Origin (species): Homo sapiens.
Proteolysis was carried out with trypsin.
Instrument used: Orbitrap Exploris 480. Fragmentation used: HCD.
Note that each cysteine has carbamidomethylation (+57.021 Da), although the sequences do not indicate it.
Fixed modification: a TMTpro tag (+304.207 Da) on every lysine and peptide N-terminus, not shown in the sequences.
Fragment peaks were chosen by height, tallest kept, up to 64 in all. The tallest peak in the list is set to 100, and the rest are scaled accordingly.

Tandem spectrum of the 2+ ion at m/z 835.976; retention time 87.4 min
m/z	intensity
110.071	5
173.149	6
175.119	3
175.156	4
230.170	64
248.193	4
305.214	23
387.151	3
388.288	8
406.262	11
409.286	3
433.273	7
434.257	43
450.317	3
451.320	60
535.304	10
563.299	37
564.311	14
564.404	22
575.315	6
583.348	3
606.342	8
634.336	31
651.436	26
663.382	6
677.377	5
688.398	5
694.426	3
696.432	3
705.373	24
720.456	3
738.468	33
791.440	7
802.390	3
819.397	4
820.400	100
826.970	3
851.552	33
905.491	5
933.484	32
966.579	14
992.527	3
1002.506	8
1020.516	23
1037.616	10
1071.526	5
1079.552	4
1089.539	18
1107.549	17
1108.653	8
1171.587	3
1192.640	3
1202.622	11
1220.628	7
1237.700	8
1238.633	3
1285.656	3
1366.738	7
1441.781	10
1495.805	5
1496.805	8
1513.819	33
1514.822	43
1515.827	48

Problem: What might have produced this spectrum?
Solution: EEAADLSSLK - 0.99

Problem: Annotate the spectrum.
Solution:
m/z 820.400: b5
m/z 451.320: y1
m/z 434.257: b1
m/z 563.299: b2
m/z 851.552: y5
m/z 738.468: y4
m/z 933.484: b6
m/z 634.336: b3
m/z 651.436: y3
m/z 705.373: b4
m/z 1020.516: b7
m/z 305.214: intact tag
m/z 564.404: y2
m/z 1089.539: b8-H2O
m/z 1107.549: b8
m/z 966.579: y6
m/z 406.262: a1
m/z 1202.622: b9-H2O
m/z 535.304: a2
m/z 1037.616: y7
m/z 1237.700: y9
m/z 606.342: a3
m/z 1108.653: y8
m/z 1002.506: b7-H2O
m/z 1220.628: b9
m/z 905.491: a6
m/z 677.377: a4
m/z 1079.552: a8
m/z 992.527: a7
m/z 1192.640: a9
m/z 826.970: parent-H2O++
m/z 720.456: y4-H2O
m/z 387.151: int EAAD
m/z 802.390: b5-H2O
Likely co-fragmented peptide: QMVQVSDQDMNTHLAEISR/3 at m/z 836.08, with y1 175.119, b2 564.311, y5 575.315, b3 663.382, y6 688.398, b4 791.440, y10 1171.587